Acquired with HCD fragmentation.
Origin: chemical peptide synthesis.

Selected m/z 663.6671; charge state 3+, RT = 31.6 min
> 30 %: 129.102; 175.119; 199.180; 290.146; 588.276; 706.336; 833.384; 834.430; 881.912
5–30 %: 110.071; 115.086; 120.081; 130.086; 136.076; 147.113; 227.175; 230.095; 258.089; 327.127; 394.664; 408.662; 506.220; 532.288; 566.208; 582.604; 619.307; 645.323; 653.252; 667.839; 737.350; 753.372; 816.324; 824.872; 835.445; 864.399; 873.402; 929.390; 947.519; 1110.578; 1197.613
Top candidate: LIPC[+57.0215]GNHSYLKSLTDDR (99%)
Mods: carbamidomethylation on C4
Monoisotopic mass: 1987.9786 Da
Precursor mass error: +0.5 ppm
Matched intensity: 73%
Bond coverage: 13 of 16
Observed mass: 1987.979 Da
Order not fixed by the main ion series: G5-N6, T14-D15
Fragment ions: y1 = 175.119; y2 = 290.146; y4 = 506.220; y5 = 619.307; y6 = 706.336; y7 = 834.430; y8 = 947.519; y9 = 1110.578; y10 = 1197.613; y11^2+ = 667.839; y13^2+ = 753.372; y14^2+ = 833.384; y15^2+ = 881.912; y15^3+ = 588.276; b2 = 227.175; y14-NH3^2+ = 824.872; y15-NH3^2+ = 873.402; a2 = 199.180; internal-PC[+57.0215]-CO = 230.095; internal-PC[+57.0215] = 258.089; H immonium = 110.071; Y immonium = 136.076